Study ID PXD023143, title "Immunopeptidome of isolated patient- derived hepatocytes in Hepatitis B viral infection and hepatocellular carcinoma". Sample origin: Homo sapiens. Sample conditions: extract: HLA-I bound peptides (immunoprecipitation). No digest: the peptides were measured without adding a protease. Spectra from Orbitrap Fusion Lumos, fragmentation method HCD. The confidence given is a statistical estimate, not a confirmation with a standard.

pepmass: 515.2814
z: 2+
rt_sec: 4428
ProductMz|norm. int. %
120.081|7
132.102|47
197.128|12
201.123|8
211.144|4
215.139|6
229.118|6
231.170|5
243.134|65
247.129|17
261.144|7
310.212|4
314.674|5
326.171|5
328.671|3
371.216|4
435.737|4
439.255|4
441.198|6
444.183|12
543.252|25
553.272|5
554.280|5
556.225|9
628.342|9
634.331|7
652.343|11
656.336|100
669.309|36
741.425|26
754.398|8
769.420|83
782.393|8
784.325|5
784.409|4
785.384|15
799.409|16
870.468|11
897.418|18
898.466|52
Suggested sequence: GRDDVLLEL
Confidence in the match: 99%
Close rivals: n/a
Formula: C44H76N12O16
Error: -1.9 ppm
Intensity explained: 65%
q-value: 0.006
Organism: Homo sapiens
Stretches of unproven order: G1-D4
Annotated peaks: {"656.336": "b6+", "769.420": "b7+", "243.134": "y2-H2O+", "898.466": "b8+", "132.102": "y1+", "741.425": "a7+", "543.252": "b5+", "444.183": "b4+", "870.468": "a8+", "628.342": "a6+", "261.144": "y2+", "328.671": "b6++"}